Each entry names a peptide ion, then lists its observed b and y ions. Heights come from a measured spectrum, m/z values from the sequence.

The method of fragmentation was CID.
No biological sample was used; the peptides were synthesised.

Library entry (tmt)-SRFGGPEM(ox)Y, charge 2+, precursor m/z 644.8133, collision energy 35
317.20(2) [b1]
329.12(4) [y2]
367.71(3) [b5^2]
416.24(5) [b6^2]
458.16(1) [y3]
473.30(6) [b2]
480.76(100) [b7^2]
554.28(31) [b8^2]
555.21(10) [y4]
612.23(13) [y5]
620.37(3) [b3]
669.25(1) [y6]
677.39(4) [b4]
734.41(5) [b5]
816.32(2) [y7]
960.51(7) [b7]
972.42(2) [y8]

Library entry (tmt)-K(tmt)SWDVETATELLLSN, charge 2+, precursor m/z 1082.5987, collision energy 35
587.43(2) [b1]
688.39(6) [y6]
738.91(4) [b9^2]
789.44(2) [y7]
803.43(45) [b10^2]
860.47(100) [y8]
916.51(61) [b12^2]
973.06(45) [b13^2]
975.57(10) [b4]
1016.57(12) [b14^2]
1203.68(4) [b6]
1304.66(2) [y12]
1375.76(3) [b8]
1476.81(1) [b9]
1605.85(2) [b10]
1718.94(2) [b11]

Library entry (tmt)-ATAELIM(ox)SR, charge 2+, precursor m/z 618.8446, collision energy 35
602.33(100) [b4]
635.35(50) [y5]
715.42(50) [b5]
828.50(100) [b6]

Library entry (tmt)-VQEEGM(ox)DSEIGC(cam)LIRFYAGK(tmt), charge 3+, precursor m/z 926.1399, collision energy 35
715.38(20) [b4]
763.94(40) [y11^2]
814.47(20) [y5]
871.98(100) [y13^2]
970.57(60) [y6]
1034.47(40) [b7]

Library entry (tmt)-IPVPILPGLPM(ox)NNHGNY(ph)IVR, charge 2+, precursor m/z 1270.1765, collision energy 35
387.27(1) [y3]
440.31(9) [b2]
539.38(52) [b3]
630.30(5) [y4]
636.43(9) [b4]
657.28(3) [y10^2]
705.80(3) [y11^2]
744.34(1) [y5]
749.51(42) [b5]
762.34(2) [y12^2]
790.86(12) [y13^2]
801.37(25) [y6]
839.38(12) [y14^2]
862.60(100) [b6]
870.00(3) [b14^2]
898.51(8) [b15^2]
938.42(25) [y7]
952.47(13) [y16^2]
955.53(12) [b16^2]
959.65(11) [b7]
1000.99(40) [y17^2]
1016.67(14) [b8]
1050.53(58) [y18^2]
1052.47(19) [y8]
1077.04(10) [b17^2]
1099.05(89) [y19^2]
1129.75(69) [b9]
1133.59(19) [b18^2]
1166.51(18) [y9]
1226.81(31) [b10]
1313.55(18) [y10]
1373.84(8) [b11]
1410.60(48) [y11]
1487.89(9) [b12]
1523.68(5) [y12]
1580.70(28) [y13]
1601.93(11) [b13]
1677.76(73) [y14]
1738.99(11) [b14]
1790.84(11) [y15]
1796.01(9) [b15]
1903.92(10) [y16]
1910.05(3) [b16]

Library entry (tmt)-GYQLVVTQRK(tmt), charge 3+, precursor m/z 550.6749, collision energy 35
287.19(6) [b1]
330.72(11) [y3^2]
376.28(78) [y1]
381.25(17) [y4^2]
430.78(17) [y5^2]
450.26(17) [b2]
480.31(11) [y6^2]
536.86(67) [y7^2]
578.31(61) [b3]
600.88(28) [y8^2]
637.87(61) [b9^2]
660.44(6) [y3]
682.42(39) [y9^2]
691.40(100) [b4]
761.48(28) [y4]
790.47(83) [b5]
860.55(17) [y5]
889.53(39) [b6]
990.58(6) [b7]

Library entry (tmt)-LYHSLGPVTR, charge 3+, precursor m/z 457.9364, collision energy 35
175.12(4) [y1]
236.65(5) [y4^2]
265.16(2) [y5^2]
276.17(3) [y2]
322.19(46) [b3^2]
343.25(7) [b1]
365.71(72) [b4^2]
375.24(3) [y3]
422.25(17) [b5^2]
433.75(2) [y8^2]
450.76(19) [b6^2]
472.29(37) [y4]
506.32(38) [b2]
515.28(1) [y9^2]
529.31(100) [y5]
548.82(3) [b8^2]
599.35(5) [b9^2]
642.39(34) [y6]
643.38(31) [b3]
729.43(29) [y7]
730.41(14) [b4]
900.51(2) [b6]

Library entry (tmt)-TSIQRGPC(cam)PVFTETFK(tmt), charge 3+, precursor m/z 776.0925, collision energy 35
331.22(13) [b1]
376.28(77) [y1]
377.22(6) [y4^2]
408.25(26) [b5^2]
418.25(16) [b2]
436.76(6) [b6^2]
485.29(10) [b7^2]
501.28(6) [y6^2]
523.34(48) [y2]
531.33(19) [b3]
550.81(6) [y7^2]
565.30(35) [b8^2]
599.34(6) [y8^2]
613.83(26) [b9^2]
624.39(100) [y3]
659.39(29) [b4]
663.36(90) [b10^2]
679.35(3) [y9^2]
727.88(16) [y10^2]
736.90(87) [b11^2]
753.43(71) [y4]
756.39(71) [y11^2]
787.42(26) [b12^2]
815.49(16) [b5]
834.44(23) [y12^2]
851.94(52) [b13^2]
854.48(94) [y5]
872.52(10) [b6]
898.47(26) [y13^2]
902.47(45) [b14^2]
955.01(23) [y14^2]
969.57(6) [b7]
976.00(32) [b15^2]
998.53(42) [y15^2]
1001.55(68) [y6]
1100.62(10) [y7]
1129.60(6) [b8]
1197.67(32) [y8]
1325.72(10) [b10]
1357.70(6) [y9]
1472.79(3) [b11]
1511.78(16) [y11]
1702.88(3) [b13]

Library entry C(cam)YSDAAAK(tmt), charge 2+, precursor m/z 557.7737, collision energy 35
324.10(17) [b2]
376.28(69) [y1]
396.23(1) [y6^2]
411.13(12) [b3]
447.31(100) [y2]
477.76(3) [y7^2]
518.35(83) [y3]
526.16(26) [b4]
589.39(19) [y4]
597.20(34) [b5]
668.23(52) [b6]
704.41(16) [y5]
739.27(33) [b7]
791.45(40) [y6]